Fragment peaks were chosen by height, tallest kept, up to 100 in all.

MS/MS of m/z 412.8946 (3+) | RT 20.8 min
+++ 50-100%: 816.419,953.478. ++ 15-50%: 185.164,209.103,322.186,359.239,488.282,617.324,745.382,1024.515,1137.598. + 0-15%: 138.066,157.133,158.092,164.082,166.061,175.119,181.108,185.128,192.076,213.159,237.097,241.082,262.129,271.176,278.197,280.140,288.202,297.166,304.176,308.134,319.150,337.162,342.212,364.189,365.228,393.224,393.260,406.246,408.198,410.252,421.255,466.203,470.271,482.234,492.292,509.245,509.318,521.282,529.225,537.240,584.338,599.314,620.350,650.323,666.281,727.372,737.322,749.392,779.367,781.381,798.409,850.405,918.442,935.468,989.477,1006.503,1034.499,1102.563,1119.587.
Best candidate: VLAHAQEEAIR (99%)
Modified residues: none
Molecular formula: C53H89N17O17
Monoisotopic mass: 1235.6622 Da
Error: -0.2 ppm
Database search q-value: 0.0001
Species: Staphylococcus aureus
Observed mass: 1235.662 Da
Order not fixed by the main ion series: none
Identified fragments: 157.13 (internal LA-28); 158.09 (y1-17); 175.12 (y1); 181.11 (internal AH-28); 185.13 (internal LA); 185.16 (a2); 209.10 (internal AH); 213.16 (b2); 271.18 (y2-17); 280.14 (internal AHA); 288.20 (y2); 322.19 (internal LAH); 337.16 (internal HAQ); 342.21 (y3-17); 359.24 (y3); 364.19 (y6-18^2+); 393.22 (internal LAHA); 393.26 (a4); 408.20 (internal AHAQ); 421.26 (b4); 466.20 (internal HAQE); 470.27 (y4-18); 488.28 (y4); 492.29 (b5); 599.31 (y5-18); 617.32 (y5); 620.35 (b6); 727.37 (y6-18); 745.38 (y6); 749.39 (b7); 798.41 (y7-18); 816.42 (y7); 935.47 (y8-18); 953.48 (y8); 1006.50 (y9-18); 1024.52 (y9); 1119.59 (y10-18); 1137.60 (y10)

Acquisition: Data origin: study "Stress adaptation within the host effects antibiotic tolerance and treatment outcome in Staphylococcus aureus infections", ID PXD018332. Sample species: Staphylococcus aureus. Experimental condition: extract: insoluble protein fraction, trypsin digest. The protease here was trypsin. Measured on Q Exactive.